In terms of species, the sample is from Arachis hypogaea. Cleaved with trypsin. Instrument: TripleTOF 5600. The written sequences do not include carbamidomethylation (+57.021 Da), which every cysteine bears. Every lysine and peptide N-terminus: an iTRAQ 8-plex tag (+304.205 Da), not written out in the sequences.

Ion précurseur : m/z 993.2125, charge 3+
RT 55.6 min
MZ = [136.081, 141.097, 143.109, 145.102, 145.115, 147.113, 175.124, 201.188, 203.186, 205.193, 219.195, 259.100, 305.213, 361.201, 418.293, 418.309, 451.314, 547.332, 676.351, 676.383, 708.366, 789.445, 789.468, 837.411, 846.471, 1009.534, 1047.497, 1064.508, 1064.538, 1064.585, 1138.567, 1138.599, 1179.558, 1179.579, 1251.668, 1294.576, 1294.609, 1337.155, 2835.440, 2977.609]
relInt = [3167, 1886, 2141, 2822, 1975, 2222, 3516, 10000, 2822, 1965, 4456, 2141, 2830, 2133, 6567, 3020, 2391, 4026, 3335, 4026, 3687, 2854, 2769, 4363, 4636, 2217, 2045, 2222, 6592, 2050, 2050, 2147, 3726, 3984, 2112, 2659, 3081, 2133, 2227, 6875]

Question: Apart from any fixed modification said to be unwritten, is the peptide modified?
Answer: No modification to report.

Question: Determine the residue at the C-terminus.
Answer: Arginine, i.e. R.

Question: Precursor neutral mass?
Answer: 2976.616 Da; that is (m/z − 1.00728) times 3.

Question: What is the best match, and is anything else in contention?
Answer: LEELGYELKDDQVESLFWR [confident, 99%]

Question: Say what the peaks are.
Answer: y2 361.201, y5 708.366, y6 837.411, y8 1064.538, y9 1179.579, y10 1294.609, b1 418.293, b2 547.332, b3 676.383, b4 789.468, b5 846.471, b6 1009.534, b7 1138.599, b8 1251.668, y8-NH3 1047.497

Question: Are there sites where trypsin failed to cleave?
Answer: Number missed: 1, directly after K9.

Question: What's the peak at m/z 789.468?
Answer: That's b4 at m/z 789.468, in other words the first 4 residues (LEEL), charge 1+.